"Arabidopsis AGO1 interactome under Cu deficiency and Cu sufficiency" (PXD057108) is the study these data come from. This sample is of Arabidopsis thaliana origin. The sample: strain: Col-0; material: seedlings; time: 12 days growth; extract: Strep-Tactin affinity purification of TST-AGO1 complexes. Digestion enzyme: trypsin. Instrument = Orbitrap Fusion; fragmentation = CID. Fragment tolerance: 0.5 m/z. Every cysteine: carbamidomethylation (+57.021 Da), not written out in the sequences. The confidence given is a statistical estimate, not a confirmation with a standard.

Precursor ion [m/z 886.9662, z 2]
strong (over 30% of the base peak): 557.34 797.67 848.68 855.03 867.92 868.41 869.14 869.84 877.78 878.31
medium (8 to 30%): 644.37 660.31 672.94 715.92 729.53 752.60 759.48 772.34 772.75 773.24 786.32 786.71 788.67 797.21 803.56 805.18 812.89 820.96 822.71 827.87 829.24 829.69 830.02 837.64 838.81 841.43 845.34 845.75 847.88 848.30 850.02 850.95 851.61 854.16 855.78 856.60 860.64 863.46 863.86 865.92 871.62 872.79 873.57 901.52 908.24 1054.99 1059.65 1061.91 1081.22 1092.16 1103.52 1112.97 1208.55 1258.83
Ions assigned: 557.34 [y5], 759.48 [b7], 786.32 [y7], 829.69 [y15++], 877.78 [prec-H2O++], 901.52 [y8], 1258.83 [y11]
Top candidate: DNTIAIMLDTKGPEVR
Match probability: 0.90
Chemical formula: C75H129N21O26S | Calculated mass: 1771.9138 Da | Precursor mass error: +2.3 ppm | Explained intensity: 11% | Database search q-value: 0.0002 | Neutral mass: 1771.918 Da | Stretches of unproven order: N2-A5, I6-M7, T10-K11, G12-R16